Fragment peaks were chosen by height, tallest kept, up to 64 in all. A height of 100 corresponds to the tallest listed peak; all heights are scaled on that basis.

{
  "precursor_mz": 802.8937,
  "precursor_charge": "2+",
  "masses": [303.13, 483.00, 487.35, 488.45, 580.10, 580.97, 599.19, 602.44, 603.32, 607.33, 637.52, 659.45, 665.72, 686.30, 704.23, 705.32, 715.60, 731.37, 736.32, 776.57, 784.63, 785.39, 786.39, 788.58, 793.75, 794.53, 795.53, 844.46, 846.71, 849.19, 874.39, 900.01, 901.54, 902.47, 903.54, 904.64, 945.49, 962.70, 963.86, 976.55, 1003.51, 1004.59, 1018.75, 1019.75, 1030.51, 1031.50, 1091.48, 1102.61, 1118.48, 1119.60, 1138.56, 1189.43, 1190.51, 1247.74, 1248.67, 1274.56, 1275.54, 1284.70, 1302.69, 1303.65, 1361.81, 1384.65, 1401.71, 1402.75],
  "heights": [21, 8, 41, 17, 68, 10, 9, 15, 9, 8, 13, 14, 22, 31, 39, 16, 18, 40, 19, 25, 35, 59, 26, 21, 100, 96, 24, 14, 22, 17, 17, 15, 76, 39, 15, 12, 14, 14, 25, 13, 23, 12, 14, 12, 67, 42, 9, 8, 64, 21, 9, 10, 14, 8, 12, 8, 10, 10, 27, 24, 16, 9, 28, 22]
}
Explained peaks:
* 303.13 = y3 +VGK
* 487.35 = y5 +AI
* 602.44 = y6 +D
* 731.37 = y7 +E
* 844.46 = y8 +I
* 901.54 = y9 +G
* 1030.51 = y10 +E
* 580.10 = y11++ +K
* 637.52 = y12++ +D
* 704.23 = b6
* 874.39 = b8 +GI
* 1003.51 = b9 +E
* 1118.48 = b10 +D
* 1189.43 = b11 +A
* 1302.69 = b12 +I
* 1401.71 = b13 +V
* 686.30 = b6-H2O
* 1384.65 = b13-NH3
* 793.75 = prec-H2O++
* 488.45 = y5 M+1
* 705.32 = b6 M+1
* 902.47 = y9 M+1
* 1004.59 = b9 M+1
* 1031.50 = y10 M+1
* 1119.60 = b10 M+1
* 1303.65 = b12 M+1
* 1402.75 = b13 M+1
Interpretation: (pyro)-QYGDKEGIEDAIVGK
Assignment confidence: 99%
PTMs: cyclisation to pyroglutamate on the N-terminus
Elemental formula: C70H109N17O26
Calculated mass: 1603.7730 Da
Mass error: -0.1 ppm
Intensity explained: 57%
Cleavages seen: 11 of 14
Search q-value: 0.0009
Residues whose order the peaks leave open: Q1-G3, G14-K15

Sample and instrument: Derived from Arabidopsis thaliana. Proteolytic enzyme: trypsin. Acquired on LTQ Orbitrap Velos. Fragments were measured at unit resolution, so match them within 0.5 m/z.